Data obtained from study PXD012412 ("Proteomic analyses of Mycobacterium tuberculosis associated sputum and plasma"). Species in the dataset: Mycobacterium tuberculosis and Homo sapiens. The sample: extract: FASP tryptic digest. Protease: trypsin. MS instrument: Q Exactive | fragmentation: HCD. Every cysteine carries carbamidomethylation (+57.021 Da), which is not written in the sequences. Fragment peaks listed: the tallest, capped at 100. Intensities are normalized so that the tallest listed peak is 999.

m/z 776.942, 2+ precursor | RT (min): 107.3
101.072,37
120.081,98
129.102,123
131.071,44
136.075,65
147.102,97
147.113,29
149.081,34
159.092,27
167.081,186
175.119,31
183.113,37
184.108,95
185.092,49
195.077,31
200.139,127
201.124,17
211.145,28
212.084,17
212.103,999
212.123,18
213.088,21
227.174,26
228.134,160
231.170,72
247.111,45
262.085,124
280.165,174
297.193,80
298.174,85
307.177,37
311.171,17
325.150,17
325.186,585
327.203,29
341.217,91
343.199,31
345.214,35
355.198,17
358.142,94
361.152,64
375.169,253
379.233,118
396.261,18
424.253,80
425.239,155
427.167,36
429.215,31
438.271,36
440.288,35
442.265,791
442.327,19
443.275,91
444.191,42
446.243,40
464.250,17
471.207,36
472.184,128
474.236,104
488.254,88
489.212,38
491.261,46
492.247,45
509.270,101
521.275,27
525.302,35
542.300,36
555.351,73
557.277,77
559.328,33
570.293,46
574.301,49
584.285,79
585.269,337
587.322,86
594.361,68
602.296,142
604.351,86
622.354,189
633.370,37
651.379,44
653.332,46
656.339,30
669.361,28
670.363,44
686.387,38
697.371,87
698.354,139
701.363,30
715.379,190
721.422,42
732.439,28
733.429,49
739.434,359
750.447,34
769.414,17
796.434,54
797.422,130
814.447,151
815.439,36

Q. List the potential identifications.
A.
1. QVM[+15.9949]NLLVPSLPNLV	99%

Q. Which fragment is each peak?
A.
a(1): 101.072
a(2): 200.139
b(2): 228.134
y(2): 231.170
int(PSL-H2O): 280.165
int(PSL): 298.174
b(3)-CH4SO: 311.171
int(LPN): 325.186
y(3)-H2O: 327.203
int(NLL): 341.217
y(3): 345.214
b(3)-NH3: 358.142
int(VM[+15.9949]N): 361.152
b(3): 375.169
y(4)-H2O: 424.253
y(4)-NH3: 425.239
int(LPNL): 438.271
int(NLLV): 440.288
y(4): 442.265
b(4)-NH3: 472.184
int(VM[+15.9949]NL): 474.236
int(M[+15.9949]NLL): 488.254
b(4): 489.212
int(PSLPN): 509.270
y(5): 555.351
a(5): 574.301
b(5)-H2O: 584.285
b(5)-NH3: 585.269
b(5): 602.296
int(PSLPNL): 622.354
b(6)-CH4SO: 651.379
b(6)-H2O: 697.371
b(6)-NH3: 698.354
b(6): 715.379
y(7)-H2O: 721.422
y(7): 739.434
b(7)-CH4SO: 750.447
b(7)-H2O: 796.434
b(7)-NH3: 797.422
b(7): 814.447